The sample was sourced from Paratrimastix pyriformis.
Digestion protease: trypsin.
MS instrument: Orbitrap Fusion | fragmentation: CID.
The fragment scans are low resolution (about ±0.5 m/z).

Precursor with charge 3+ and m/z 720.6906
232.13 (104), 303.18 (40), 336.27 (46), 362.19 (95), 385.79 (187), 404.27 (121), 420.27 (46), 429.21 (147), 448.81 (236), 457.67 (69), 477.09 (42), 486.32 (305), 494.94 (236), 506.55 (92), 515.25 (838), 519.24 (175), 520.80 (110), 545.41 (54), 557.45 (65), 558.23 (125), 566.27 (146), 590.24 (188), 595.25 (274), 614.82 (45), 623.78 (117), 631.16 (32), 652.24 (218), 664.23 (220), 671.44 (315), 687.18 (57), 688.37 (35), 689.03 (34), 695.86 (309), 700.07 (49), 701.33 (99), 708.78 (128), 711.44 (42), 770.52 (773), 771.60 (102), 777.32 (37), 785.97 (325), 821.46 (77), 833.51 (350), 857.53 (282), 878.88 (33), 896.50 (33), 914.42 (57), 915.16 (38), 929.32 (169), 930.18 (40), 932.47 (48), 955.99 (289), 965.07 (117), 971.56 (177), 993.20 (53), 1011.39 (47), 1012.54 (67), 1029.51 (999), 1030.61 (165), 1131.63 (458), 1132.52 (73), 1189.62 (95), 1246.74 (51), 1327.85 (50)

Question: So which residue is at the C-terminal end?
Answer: Arginine (R)

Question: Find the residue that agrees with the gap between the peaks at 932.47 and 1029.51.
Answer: The spacing comes out at 97.04. That corresponds to proline (P), residue mass 97.05.

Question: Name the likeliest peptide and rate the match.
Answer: [+229.1629]-AQELVSGGC[+57.0215]PVNEADTAGR, confident

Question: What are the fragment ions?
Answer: 232.13 (y2), 303.18 (y3), 385.79 (b5 2+), 404.27 (y4), 429.21 (b2), 486.32 (b8 2+), 515.25 (y10 2+), 519.24 (y5), 557.45 (b9-H2O 2+), 558.23 (b3), 566.27 (b9 2+), 590.24 (y6), 595.25 (y11 2+), 623.78 (y12 2+), 652.24 (y13 2+), 664.23 (b11 2+), 671.44 (b4), 695.86 (y14 2+), 701.33 (y7-H2O), 770.52 (b5), 771.60 (b5 isotope), 785.97 (b13 2+), 821.46 (b14 2+), 833.51 (y8), 857.53 (b6), 878.88 (b15 2+), 896.50 (b7-H2O), 929.32 (b16 2+), 932.47 (y9), 955.99 (b17-H2O 2+), 965.07 (b17 2+), 971.56 (b8), 1012.54 (y10-NH3), 1029.51 (y10), 1030.61 (y10 isotope), 1131.63 (b9), 1132.52 (b9 isotope), 1189.62 (y11), 1327.85 (b11)

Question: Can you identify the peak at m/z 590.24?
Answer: Peak m/z 590.24 -> y6: the last 6 residues (ADTAGR), charge 1+.